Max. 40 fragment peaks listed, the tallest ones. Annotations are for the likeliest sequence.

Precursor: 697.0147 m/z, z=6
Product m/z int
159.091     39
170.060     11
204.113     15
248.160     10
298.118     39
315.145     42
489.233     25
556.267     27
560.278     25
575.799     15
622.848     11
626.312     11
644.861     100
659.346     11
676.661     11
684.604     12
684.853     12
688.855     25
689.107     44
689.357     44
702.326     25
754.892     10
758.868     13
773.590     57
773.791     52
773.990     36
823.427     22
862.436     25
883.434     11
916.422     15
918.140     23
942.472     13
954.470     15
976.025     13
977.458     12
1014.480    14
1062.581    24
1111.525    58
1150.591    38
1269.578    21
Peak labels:
* 248.160 = y2
* 883.434 = y7
* 1150.591 = y10
* 575.799 = y10 2+
* 754.892 = y13 2+
* 862.436 = y15 2+
* 918.140 = y23 3+
* 315.145 = b2
* 298.118 = b2-NH3
* 626.312 = PVKDAD internal
* 159.091 = imm. W
Proposed peptide: WQPTASEPVKDADPHFHHFLLSQTEKPAVC[Carbamidomethyl]YQAITK, 60%

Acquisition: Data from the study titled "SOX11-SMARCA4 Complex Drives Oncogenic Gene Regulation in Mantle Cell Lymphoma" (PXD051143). Sample organism: Homo sapiens. Recorded for this sample: strain: JVM2; material: nuclear protein extract; genotype: BioID2-SOX11 fusion; treatment: doxycycline 0.1 ug/mL and biotin 50 uM; time: 24 h; extract: streptavidin pull-down of biotinylated proteins. Proteins were proteolysed with trypsin. Which instrument and fragmentation? Orbitrap Fusion Lumos and HCD.